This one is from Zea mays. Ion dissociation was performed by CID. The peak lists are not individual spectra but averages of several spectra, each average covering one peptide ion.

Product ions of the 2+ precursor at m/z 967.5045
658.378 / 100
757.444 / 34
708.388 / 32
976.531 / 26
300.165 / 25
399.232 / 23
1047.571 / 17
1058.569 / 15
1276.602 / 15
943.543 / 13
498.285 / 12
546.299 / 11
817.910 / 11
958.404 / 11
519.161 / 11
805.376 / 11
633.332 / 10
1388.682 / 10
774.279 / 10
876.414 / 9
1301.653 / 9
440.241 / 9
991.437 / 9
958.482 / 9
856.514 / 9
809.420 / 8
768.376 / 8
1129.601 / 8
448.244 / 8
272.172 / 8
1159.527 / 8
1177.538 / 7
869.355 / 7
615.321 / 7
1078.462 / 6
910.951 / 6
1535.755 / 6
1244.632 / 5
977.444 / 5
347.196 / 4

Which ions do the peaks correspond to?
y3 347.196, y4 448.244, y6 658.378, y7 757.444, y8 856.514, y9 943.543, y10 1058.569, y11 1129.601, y12 1244.632, y13 1301.653, y14 1388.682, y15 1535.755, y15(2+) 768.376, y16(2+) 817.910, y17(2+) 910.951, b2 300.165, b3 399.232, b4 546.299, b5 633.332, b7 805.376, b8 876.414, b9 991.437, b10 1078.462, b11 1177.538, b12 1276.602, b5-H2O 615.321, b11-H2O 1159.527, a2 272.172, prec-H2O(2+) 958.482

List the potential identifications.
IWVFSGDADSVVPLTATR
Chance of being right: 0.99
Other candidates: none close